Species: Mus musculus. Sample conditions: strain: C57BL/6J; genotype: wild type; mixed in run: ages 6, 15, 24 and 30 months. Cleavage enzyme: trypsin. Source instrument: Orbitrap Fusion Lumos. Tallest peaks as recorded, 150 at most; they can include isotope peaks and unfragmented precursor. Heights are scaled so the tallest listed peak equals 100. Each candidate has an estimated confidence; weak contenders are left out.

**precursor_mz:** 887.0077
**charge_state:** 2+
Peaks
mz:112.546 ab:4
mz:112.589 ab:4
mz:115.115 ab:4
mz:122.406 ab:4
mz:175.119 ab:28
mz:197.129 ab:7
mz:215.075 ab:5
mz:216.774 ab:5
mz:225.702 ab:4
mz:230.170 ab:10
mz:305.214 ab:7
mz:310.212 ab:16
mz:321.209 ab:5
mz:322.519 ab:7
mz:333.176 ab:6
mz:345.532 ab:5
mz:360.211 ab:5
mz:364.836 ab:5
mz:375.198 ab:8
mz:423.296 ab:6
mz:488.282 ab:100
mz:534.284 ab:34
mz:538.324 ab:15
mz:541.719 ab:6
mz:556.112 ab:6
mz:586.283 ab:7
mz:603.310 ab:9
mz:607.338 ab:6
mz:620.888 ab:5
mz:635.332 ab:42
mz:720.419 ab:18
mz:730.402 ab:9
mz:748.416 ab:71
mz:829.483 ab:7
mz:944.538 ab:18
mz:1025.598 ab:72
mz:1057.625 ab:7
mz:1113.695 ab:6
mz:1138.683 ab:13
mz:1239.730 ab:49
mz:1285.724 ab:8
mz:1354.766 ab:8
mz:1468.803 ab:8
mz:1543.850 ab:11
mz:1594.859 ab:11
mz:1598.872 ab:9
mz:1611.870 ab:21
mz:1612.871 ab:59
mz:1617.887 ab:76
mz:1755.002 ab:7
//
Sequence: [+304.2071]-NDTIPVLLDIAER (99%)
Molecular formula: C72[13C]7H134N18[15N]2O25 | Precursor error: +0.2 ppm | Matched intensity: 65% | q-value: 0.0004 | Source protein: Transient receptor potential cation channel subfamily V member 4 (Trpv4, Q9EPK8) | Location: 207-219 | Order not shown by the fragments: P5-V6, A11-E12
What each peak is: 488.282 = y4+; 1025.598 = y9+; 748.416 = b4+; 1239.730 = y11+; 635.332 = b3+; 534.284 = b2+; 175.119 = y1+; 720.419 = a4+; 944.538 = b6+; 310.212 = int IPV; 538.324 = int PVLLD; 1138.683 = y10+; 730.402 = b4-H2O+; 603.310 = y5+; 1354.766 = y12+; 375.198 = y3+; 1285.724 = b9+; 586.283 = y5-NH3+; 197.129 = int PV; 305.214 = whole tag; 829.483 = y7+; 1057.625 = b7+; 423.296 = int IPVL; 607.338 = a3+